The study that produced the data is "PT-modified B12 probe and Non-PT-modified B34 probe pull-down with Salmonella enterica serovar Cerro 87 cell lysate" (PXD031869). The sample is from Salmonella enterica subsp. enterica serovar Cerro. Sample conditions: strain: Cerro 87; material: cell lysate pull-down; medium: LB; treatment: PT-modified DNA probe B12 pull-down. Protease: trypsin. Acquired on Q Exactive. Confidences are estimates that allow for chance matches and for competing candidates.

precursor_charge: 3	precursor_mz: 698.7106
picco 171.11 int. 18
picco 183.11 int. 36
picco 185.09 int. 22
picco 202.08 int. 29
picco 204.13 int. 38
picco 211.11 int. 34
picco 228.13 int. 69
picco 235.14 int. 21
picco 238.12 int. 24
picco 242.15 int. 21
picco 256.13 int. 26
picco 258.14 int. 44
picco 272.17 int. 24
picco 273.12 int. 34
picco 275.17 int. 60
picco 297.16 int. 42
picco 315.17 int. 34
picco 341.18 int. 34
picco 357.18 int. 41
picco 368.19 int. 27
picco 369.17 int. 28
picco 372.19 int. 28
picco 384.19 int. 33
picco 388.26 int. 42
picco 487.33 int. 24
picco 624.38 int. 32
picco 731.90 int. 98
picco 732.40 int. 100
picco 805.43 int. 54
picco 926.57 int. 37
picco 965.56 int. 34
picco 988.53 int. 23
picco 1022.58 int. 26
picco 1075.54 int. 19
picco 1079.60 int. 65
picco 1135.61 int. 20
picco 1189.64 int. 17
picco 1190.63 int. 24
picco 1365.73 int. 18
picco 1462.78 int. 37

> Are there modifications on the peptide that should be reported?
No.

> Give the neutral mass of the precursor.
Using (m/z − 1.00728) × 3, the mass is 2093.110 Da.

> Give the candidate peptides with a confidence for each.
LNSAVFPSAQGGPLMHVIAGK
Confidence: 99%

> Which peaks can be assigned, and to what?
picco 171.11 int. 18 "int. AV"
picco 183.11 int. 36 "unassigned"
picco 185.09 int. 22 "int. PS"
picco 202.08 int. 29 "int. NS"
picco 204.13 int. 38 "y2"
picco 211.11 int. 34 "b2-NH3"
picco 228.13 int. 69 "b2"
picco 235.14 int. 21 "unassigned"
picco 238.12 int. 24 "int. PSA-H2O"
picco 242.15 int. 21 "int. IAG"
picco 256.13 int. 26 "int. PSA"
picco 258.14 int. 44 "y3-NH3"
picco 272.17 int. 24 "unassigned"
picco 273.12 int. 34 "int. NSA"
picco 275.17 int. 60 "y3"
picco 297.16 int. 42 "b3-H2O"
picco 315.17 int. 34 "b3"
picco 341.18 int. 34 "unassigned"
picco 357.18 int. 41 "unassigned"
picco 368.19 int. 27 "b4-H2O"
picco 369.17 int. 28 "b4-NH3"
picco 372.19 int. 28 "int. NSAV"
picco 384.19 int. 33 "int. PSAQ"
picco 388.26 int. 42 "y4"
picco 487.33 int. 24 "y5"
picco 624.38 int. 32 "y6"
picco 731.90 int. 98 "y15^2+"
picco 732.40 int. 100 "y15^2+ isotope"
picco 805.43 int. 54 "y16^2+"
picco 926.57 int. 37 "unassigned"
picco 965.56 int. 34 "y9"
picco 988.53 int. 23 "unassigned"
picco 1022.58 int. 26 "y10"
picco 1075.54 int. 19 "unassigned"
picco 1079.60 int. 65 "y11"
picco 1135.61 int. 20 "unassigned"
picco 1189.64 int. 17 "unassigned"
picco 1190.63 int. 24 "y12-NH3"
picco 1365.73 int. 18 "y14"
picco 1462.78 int. 37 "y15"

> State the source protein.
Serine hydroxymethyltransferase (glyA, P0A2E1, Salmonella typhimurium), residues 252 to 272; it is shared, with other genes numbering 2.

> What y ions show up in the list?
y2, y3, y4, y5, y6, y9, y10, y11, y14, y15 and y16.

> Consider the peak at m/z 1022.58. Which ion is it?
The identity of the m/z 1022.58 peak is y10: the last 10 residues (GPLMHVIAGK), charge 1+.